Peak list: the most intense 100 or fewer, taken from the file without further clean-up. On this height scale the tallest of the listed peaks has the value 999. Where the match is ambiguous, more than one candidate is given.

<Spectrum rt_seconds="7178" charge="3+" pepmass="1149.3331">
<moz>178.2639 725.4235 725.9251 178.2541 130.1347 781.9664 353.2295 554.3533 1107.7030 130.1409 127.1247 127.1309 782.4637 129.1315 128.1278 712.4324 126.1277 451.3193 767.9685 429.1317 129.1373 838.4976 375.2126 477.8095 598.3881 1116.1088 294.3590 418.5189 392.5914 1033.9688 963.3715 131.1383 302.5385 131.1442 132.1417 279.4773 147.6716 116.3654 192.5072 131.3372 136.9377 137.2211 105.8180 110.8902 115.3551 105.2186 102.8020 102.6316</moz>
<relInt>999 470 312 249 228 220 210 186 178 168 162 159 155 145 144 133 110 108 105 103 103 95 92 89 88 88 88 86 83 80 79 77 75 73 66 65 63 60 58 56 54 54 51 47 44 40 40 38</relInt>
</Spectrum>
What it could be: {"[TMTpro]-K[TMTpro]LEQPMNLIPFVETAMGLLNFK[TMTpro]": "very likely"}
Calculated mass: 3444.9699 Da
Precursor error: +2.2 ppm
Bond coverage: 6 of 21
Protein: Citramalyl-CoA lyase, mitochondrial (Clybl, Q8R4N0)
Protein's organism: Mus musculus
Observed mass: 3444.977 Da
Residues whose order the peaks leave open: K1-Q4, P5-N7, I9-L19
Labelled peaks:
126.1277,reporter
127.1247,reporter
127.1309,reporter
128.1278,reporter
129.1315,reporter
129.1373,reporter
130.1347,reporter
130.1409,reporter
131.1383,reporter
131.1442,reporter
132.1417,reporter
451.3193,y1
554.3533,b4^2+
598.3881,y2
712.4324,y3
725.4235,b7^2+
725.9251,b7^2+ isotope
781.9664,b8^2+
782.4637,b8^2+ isotope
1107.7030,b4

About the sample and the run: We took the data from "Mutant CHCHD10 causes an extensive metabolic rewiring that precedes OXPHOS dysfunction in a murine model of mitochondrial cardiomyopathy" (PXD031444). The sample is from Mus musculus. Recorded for this sample: material: heart. Digest: trypsin. Acquisition details: instrument Orbitrap Fusion Lumos, fragmentation HCD.